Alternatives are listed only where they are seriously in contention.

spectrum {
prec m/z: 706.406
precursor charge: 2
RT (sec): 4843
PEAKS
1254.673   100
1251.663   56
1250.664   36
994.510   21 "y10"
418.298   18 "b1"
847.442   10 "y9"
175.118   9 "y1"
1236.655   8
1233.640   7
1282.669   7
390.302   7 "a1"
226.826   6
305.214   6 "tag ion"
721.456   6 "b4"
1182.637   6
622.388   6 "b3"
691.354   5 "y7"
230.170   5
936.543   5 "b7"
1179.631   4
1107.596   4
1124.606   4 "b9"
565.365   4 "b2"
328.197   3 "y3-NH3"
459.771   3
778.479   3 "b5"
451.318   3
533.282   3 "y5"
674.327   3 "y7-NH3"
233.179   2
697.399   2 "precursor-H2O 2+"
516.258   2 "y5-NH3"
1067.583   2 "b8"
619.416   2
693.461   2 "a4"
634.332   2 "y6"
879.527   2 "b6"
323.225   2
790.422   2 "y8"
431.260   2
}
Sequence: [TMTpro]-LFGVGTGMGLR, 0.99
Modified residues: a TMTpro tag on the N-terminus; Molecular formula: C57[13C]7H107N15[15N]2O16S; Intensity explained: 33%; Backbone bonds with an ion: 10 of 10; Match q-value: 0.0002; Observed mass: 1410.797 Da; Stretches of unproven order: none

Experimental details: Enzyme used for proteolysis: trypsin. Instrument for these spectra: Orbitrap Fusion Lumos.